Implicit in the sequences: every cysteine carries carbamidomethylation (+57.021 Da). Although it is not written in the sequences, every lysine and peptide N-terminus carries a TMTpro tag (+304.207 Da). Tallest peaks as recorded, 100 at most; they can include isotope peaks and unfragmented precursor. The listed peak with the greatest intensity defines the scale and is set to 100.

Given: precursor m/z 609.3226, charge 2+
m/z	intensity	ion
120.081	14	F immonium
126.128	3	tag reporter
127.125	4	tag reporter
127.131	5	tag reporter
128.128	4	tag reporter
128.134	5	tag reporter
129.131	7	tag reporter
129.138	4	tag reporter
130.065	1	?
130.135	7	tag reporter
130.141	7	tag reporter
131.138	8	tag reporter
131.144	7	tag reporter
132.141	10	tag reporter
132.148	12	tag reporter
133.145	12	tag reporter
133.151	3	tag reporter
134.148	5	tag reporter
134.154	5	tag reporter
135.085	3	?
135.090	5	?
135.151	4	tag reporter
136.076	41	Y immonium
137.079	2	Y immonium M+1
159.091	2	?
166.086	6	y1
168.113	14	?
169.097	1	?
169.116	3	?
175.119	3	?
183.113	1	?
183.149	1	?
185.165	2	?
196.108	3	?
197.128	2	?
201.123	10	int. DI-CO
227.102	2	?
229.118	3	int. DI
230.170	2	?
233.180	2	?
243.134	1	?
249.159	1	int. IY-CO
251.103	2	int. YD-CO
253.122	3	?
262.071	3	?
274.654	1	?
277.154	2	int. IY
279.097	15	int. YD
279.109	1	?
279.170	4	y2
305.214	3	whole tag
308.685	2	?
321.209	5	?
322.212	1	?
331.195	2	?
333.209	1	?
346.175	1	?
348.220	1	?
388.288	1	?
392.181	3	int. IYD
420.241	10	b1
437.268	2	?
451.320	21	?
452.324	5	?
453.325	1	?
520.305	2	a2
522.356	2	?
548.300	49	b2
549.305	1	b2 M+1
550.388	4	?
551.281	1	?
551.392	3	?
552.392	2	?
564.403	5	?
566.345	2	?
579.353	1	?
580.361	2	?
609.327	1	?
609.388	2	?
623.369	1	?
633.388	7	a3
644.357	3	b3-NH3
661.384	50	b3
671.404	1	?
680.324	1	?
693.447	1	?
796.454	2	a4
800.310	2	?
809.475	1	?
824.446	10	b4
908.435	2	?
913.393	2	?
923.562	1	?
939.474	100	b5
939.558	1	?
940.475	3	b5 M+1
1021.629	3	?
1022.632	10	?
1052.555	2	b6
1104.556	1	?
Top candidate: DQIYDIF 98%
Mods: only the fixed ones
Elemental formula: C51[13C]7H85N9[15N]2O17
Cleavages seen: 6 of 6
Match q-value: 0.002
Taxon: Mus musculus
Observed mass: 1216.631 Da
Cleavage: one end was not made by the enzyme
Residues the ladder does not order: none

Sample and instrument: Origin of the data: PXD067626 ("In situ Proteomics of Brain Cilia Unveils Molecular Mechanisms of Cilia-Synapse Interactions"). This one is from Mus musculus. Sample details: extract: streptavidin-enriched biotinylated proteins; fraction: fraction 3. Peptides were generated by digestion with trypsin. Fragmentation = HCD.